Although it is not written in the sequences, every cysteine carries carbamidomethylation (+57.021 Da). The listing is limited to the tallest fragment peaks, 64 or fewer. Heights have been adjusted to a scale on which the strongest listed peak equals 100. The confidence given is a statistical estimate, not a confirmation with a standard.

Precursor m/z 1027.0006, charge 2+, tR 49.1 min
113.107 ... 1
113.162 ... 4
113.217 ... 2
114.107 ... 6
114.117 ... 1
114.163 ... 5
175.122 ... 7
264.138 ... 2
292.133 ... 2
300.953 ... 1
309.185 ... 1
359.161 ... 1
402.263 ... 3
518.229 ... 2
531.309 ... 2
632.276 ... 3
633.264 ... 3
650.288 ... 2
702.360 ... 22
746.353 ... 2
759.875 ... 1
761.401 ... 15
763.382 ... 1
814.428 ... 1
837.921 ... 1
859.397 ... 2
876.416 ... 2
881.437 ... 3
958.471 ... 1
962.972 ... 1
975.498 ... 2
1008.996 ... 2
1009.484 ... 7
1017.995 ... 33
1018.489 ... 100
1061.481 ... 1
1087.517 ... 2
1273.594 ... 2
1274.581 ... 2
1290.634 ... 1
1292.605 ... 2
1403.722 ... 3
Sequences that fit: {"QYSGVDLWEVDTEEARR": "firm, 99%"}
PTMs: none
Formula: C88H133N25O32
Theoretical neutral mass: 2051.9548 Da
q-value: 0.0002
Protein: Lysine--tRNA ligase (lysS, A0A291BXU3)
Location: 337-353
Taxon: Brochothrix thermosphacta
Precursor neutral mass: 2051.987 Da
Peak identities: [(175.122, "y1+"), (264.138, "a2+"), (292.133, "b2+"), (359.161, "int. SGVD"), (402.263, "y3+"), (518.229, "b5-NH3+"), (531.309, "y4+"), (632.276, "b6-H2O+"), (633.264, "b6-NH3+"), (650.288, "b6+"), (702.360, "y11++"), (746.353, "b7-NH3+"), (759.875, "y12++"), (761.401, "y6+"), (837.921, "y14++"), (859.397, "y7-NH3+"), (881.437, "y15++"), (958.471, "y8-NH3+"), (962.972, "y16++"), (975.498, "y8+"), (1017.995, "precursor-H2O++"), (1018.489, "precursor-NH3++"), (1061.481, "b9-NH3+"), (1087.517, "y9-NH3+"), (1273.594, "y10-NH3+"), (1274.581, "b11-H2O+"), (1290.634, "y10+"), (1292.605, "b11+"), (1403.722, "y11+")]

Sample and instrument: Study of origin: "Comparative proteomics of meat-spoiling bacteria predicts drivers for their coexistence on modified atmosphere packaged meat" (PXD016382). The sample: material: bacterial cells; medium: meat simulation medium; time: exponential growth phase. Proteins were cut into peptides with trypsin. Fragment spectra were generated by HCD and measured on Q Exactive HF-X.